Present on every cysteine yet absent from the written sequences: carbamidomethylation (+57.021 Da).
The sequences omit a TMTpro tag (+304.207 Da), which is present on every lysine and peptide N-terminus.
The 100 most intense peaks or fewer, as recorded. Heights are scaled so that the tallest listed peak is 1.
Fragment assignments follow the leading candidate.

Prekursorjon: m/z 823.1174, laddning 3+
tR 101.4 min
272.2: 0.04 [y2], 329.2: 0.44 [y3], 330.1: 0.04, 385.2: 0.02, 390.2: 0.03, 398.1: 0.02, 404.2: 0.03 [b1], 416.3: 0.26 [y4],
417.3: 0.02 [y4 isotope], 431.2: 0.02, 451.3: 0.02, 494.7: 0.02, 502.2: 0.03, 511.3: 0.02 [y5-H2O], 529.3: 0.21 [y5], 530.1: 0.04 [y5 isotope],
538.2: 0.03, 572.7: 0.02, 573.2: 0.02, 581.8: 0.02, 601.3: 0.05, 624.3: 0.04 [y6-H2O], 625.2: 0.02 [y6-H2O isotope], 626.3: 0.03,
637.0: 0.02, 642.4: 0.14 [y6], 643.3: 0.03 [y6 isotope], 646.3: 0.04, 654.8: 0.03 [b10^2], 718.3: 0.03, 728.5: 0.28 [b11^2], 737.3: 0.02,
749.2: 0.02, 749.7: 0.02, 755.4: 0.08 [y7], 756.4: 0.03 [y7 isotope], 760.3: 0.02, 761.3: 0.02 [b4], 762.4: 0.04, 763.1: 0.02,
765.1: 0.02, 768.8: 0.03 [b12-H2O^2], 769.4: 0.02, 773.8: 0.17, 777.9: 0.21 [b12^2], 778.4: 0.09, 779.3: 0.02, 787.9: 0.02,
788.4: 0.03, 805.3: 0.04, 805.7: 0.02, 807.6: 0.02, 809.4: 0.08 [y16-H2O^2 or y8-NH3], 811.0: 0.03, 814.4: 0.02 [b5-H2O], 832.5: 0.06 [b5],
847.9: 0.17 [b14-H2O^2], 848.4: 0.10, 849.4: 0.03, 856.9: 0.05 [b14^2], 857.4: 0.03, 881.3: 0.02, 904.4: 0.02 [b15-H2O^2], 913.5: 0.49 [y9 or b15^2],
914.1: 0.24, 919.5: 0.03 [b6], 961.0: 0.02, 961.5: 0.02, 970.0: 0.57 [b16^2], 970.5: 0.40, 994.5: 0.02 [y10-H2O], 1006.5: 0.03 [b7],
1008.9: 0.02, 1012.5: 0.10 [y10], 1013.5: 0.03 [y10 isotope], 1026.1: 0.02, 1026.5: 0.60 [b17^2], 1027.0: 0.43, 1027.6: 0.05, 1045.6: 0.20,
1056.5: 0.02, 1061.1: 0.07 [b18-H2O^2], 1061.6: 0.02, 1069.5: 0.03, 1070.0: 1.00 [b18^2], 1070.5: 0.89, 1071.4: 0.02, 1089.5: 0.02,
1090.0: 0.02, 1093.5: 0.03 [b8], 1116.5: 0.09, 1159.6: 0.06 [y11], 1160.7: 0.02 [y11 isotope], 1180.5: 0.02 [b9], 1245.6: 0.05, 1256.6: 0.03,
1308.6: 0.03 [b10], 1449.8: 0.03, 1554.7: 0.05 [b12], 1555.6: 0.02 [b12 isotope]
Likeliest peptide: VEIDASSSSQFVSALLLSGPR - 99%
Modifications: only the fixed ones | Precursor error: +0.5 ppm | Explained intensity: 59% | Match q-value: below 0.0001 | Residues whose order the peaks leave open: E2-D4, S13-A14, P20-R21

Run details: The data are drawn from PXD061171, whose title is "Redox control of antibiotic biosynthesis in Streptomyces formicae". Biological source: Streptomyces formicae. Conditions of this sample: material: whole-cell biomass; medium: SFM agar; time: 5 days growth. Digest: trypsin. Instrument: Orbitrap Eclipse, CID. Expect fragment mass errors of up to 0.5 m/z.